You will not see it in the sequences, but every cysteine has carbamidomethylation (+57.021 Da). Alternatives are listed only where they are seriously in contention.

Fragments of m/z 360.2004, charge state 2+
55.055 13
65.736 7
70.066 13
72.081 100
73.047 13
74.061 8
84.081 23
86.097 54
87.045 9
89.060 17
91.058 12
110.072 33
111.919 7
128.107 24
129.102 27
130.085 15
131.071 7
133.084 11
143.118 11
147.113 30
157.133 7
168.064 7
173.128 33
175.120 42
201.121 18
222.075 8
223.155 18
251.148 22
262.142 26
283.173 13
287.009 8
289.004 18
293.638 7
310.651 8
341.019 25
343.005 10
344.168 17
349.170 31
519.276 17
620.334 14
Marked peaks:
72.081,V immonium
86.097,L/I immonium
173.128,a2
349.170,y3
147.113,y1
129.102,y1-H2O
262.142,y2
84.081,K-NH3 immonium
201.121,b2
519.276,y5
130.085,y1-NH3
620.334,y6
74.061,T immonium
Putative peptide: VTGLSDK (very likely)
Precursor mass error: +0.2 ppm
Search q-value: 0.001
From protein: Glycine--tRNA ligase beta subunit (glyS, Q04JM8)
Protein's organism: Streptococcus pneumoniae

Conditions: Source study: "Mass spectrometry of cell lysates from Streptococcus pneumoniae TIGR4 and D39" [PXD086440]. The study's record names Streptococcus pneumoniae TIGR4 and Streptococcus pneumoniae D39. Cell lysates of Streptococcus pneumoniae strains TIGR4, a TIGR4 prp deletion mutant and D39 were fractionated by size-exclusion chromatography to identify an unknown protease. Protein bands from SDS-PAGE of the collected fractions were excised and identified by LC-MS/MS. Conditions of this sample: strain: D39; genotype: wild type; material: cell lysate; extract: size-exclusion fractions 4-5, >10 kDa, SDS-PAGE band. The peptides come from proteins digested with trypsin. Spectra were acquired on Q Exactive HF.